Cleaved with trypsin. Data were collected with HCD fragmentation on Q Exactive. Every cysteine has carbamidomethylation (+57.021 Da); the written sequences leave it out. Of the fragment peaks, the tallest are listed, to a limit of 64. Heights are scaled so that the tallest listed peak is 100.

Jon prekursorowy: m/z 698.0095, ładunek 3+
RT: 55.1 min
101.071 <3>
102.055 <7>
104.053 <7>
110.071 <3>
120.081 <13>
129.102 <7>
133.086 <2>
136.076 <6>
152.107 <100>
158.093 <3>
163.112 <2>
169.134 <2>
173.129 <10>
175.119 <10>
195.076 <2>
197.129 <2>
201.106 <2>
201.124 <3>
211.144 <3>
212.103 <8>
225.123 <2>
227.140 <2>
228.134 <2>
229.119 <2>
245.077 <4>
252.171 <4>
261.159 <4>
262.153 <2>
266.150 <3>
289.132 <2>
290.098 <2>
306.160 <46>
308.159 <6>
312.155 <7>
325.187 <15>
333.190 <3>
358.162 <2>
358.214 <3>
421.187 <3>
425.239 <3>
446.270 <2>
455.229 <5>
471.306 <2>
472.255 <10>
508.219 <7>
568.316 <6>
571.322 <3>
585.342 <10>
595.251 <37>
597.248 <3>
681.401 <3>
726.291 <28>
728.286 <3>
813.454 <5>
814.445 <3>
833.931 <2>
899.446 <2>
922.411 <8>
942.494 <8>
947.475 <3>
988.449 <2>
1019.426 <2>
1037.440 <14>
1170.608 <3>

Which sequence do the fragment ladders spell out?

A neutral mass of 2091.007 Da follows from the precursor at m/z 698.0095 with charge 3+.

Reading from the C-terminal end, the y series starts at water plus a proton (19.018):
y1 175.119: +156.101 = R
y2 306.160: +131.041 = M
y3 421.187: +115.027 = D
y4 508.219: +87.032 = S
y5 595.251: +87.032 = S
y6 726.291: +131.040 = M
y ion 922.411: +196.120 = a gap that could be P + V
y ion 1037.440: +115.029 = D
Step from the final y ion to the whole peptide (MH+): 1054.57 = residues left unassigned

Starting from a proton (1.007), the b series reads from the N-terminus:
b2 212.103: +211.096 = a gap that could be N + P
b3 325.187: +113.084 = L/I
b4 472.255: +147.068 = F
b5 585.342: +113.087 = L/I
b7 813.454: +228.112 = a gap that could be D + L/I, or E + V, or M + P
b8 942.494: +129.040 = E
b10 1170.608: +228.114 = a gap that could be D + L/I, or E + V

Between the cleavages of b 942.494 and y 1037.440, by the precursor mass: 113.09 = L/I

Sequence with mass gaps: <gap 211.096>LFL<gap 228.112>ELD<gap 196.120>MSSDMR. L stands for leucine or isoleucine, which have the same mass.

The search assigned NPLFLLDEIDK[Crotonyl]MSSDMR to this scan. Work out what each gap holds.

Gap 211.096 -> NP (211.096)
Gap 228.112 -> LD (228.111)
Gap 196.120 -> K[Crotonyl] (196.121)
Calculated mass 2091.002 Da; observed 2091.007 Da.

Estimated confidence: 0.99
Marked peaks:
immonium E 102.055
immonium M 104.053
immonium F 120.081
y(1)-NH3+ 158.093
y(1)+ 175.119
b(2)-NH3+ 195.076
internal-LD-CO 201.124
internal-PL 211.144
b(2)+ 212.103
internal-LD 229.119
internal-DE 245.077
internal-LF 261.159
y(2)-NH3+ 289.132
internal-SSD 290.098
y(2)+ 306.160
b(3)-NH3+ 308.159
internal-DK[Crotonyl] 312.155
b(3)+ 325.187
internal-LDE 358.162
internal-PLF 358.214
y(3)+ 421.187
internal-IDK[Crotonyl] 425.239
b(4)-NH3+ 455.229
b(4)+ 472.255
y(4)+ 508.219
b(5)-NH3+ 568.316
b(5)+ 585.342
y(5)+ 595.251
b(6)-NH3+ 681.401
y(6)+ 726.291
b(7)+ 813.454
y(7)+ 922.411
b(8)+ 942.494
y(8)-H2O+ 1019.426
y(8)+ 1037.440
b(10)+ 1170.608